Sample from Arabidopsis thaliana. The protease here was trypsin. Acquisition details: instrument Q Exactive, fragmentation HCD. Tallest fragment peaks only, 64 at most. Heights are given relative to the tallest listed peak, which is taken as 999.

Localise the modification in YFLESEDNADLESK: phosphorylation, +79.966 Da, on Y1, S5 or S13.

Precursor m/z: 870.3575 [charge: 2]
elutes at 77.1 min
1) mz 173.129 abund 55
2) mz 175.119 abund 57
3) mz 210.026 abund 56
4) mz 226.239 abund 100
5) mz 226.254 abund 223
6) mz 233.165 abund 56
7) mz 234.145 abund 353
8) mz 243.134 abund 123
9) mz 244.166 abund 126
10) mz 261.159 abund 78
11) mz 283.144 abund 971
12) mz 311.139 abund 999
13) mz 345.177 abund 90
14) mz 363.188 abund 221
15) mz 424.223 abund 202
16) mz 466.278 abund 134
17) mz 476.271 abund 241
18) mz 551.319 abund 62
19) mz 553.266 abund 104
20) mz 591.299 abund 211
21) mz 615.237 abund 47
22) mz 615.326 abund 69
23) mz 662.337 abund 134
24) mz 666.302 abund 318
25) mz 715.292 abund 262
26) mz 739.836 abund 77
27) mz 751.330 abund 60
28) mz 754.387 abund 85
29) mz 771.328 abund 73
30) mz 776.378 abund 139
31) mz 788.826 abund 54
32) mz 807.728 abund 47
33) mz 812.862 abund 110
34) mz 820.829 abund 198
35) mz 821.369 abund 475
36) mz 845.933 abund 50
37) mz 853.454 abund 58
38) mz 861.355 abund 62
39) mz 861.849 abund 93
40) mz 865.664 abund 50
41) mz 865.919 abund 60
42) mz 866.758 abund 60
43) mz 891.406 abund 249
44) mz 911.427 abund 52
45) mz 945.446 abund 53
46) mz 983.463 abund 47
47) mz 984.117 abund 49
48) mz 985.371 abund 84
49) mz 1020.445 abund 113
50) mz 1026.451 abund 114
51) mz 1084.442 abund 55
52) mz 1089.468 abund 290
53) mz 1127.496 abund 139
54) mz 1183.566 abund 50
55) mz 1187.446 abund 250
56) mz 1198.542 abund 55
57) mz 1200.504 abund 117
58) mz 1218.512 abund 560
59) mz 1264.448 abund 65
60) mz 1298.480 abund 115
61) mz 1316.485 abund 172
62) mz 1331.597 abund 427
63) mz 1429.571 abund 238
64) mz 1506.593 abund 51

Site assignment: S5 (YFLES(+79.97)EDNADLESK). There is a fit between b2 at 311.139, y12++ at 715.292 and y10 at 1187.446 and S5, and none between b2 at 311.139, y12++ at 715.292 and y10 at 1187.446 and Y1. The signal assigned to y2 at 234.145, y4 at 476.271 and y8 at 891.406 is compatible with S5 and not with S13.

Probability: 0.99
Fragment annotation:
  233.165 internal-FL-CO
  234.145 y2
  243.134 internal-LE
  261.159 internal-FL
  283.144 a2
  311.139 b2
  345.177 y3-H2O
  363.188 y3
  424.223 b3
  476.271 y4
  553.266 b4
  591.299 y5
  662.337 y6
  666.302 y12-H3PO4++
  715.292 y12++
  739.836 y13-H3PO4++
  751.330 b6-H3PO4
  776.378 y7
  788.826 y13++
  821.369 parent-H3PO4++
  861.355 parent-H2O++
  861.849 parent-NH3++
  891.406 y8
  1020.445 y9
  1089.468 y10-H3PO4
  1187.446 y10
  1218.512 y11-H3PO4
  1264.448 b10
  1298.480 y11-H2O
  1316.485 y11
  1331.597 y12-H3PO4
  1429.571 y12